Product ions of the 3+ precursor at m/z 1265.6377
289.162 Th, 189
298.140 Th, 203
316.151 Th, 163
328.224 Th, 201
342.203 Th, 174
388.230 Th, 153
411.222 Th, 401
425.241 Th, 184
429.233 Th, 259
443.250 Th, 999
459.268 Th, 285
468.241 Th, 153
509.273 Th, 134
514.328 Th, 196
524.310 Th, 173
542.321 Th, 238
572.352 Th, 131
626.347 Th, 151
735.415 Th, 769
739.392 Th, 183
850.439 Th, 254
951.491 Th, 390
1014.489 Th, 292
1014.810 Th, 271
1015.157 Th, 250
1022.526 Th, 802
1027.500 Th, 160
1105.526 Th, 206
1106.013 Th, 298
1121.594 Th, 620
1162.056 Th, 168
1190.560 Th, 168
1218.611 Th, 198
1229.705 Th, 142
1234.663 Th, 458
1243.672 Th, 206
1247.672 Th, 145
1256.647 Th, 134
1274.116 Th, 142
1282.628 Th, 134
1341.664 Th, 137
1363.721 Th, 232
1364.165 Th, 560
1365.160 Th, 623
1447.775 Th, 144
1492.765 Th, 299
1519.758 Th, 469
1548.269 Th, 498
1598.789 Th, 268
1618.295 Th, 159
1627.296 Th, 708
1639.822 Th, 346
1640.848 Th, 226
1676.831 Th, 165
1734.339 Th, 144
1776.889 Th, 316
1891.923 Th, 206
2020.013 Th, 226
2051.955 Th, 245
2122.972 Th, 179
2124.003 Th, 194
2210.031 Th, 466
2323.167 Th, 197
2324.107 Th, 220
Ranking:
* TLIDVGTGPTIYQLLSAC[+57.0215]DHFEEIVATDYLAVNR: 0.99
Modified residues: carbamidomethylation on C18; Elemental formula: C169H264N42O55S; Theoretical neutral mass: 3793.8873 Da; Error: +1.0 ppm; Share of listed intensity explained: 67%; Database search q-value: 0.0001; Species: Taeniopygia guttata; Stretches of unproven order: T1-I3, P9-I11, E23-I24, N33-R34
Annotation:
y2	289.162
y3	388.230
y4	459.268
y5	572.352
y6	735.415
y7	850.439
y8	951.491
y9	1022.526
y10	1121.594
y12	1363.721
y13	1492.765
y14	1639.822
y15	1776.889
y16	1891.923
y17	2051.955
y18	2122.972
y19	2210.031
y19 2+	1105.526
y20 2+	1162.056
y21 2+	1218.611
y22 2+	1282.628
y23 2+	1364.165
y26 2+	1519.758
y27 2+	1548.269
y28 2+	1598.789
y29 2+	1627.296
y30 2+	1676.831
y31 2+	1734.339
b3	328.224
b4	443.250
b5	542.321
y22-NH3 2+	1274.116
y29-H2O 2+	1618.295
b4-H2O	425.241
b5-H2O	524.310
b8-H2O	739.392
a5	514.328
int(LID)	342.203

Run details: The sample derives from Taeniopygia guttata. The proteins were cleaved with trypsin. Recorded with HCD fragmentation (instrument: Q Exactive).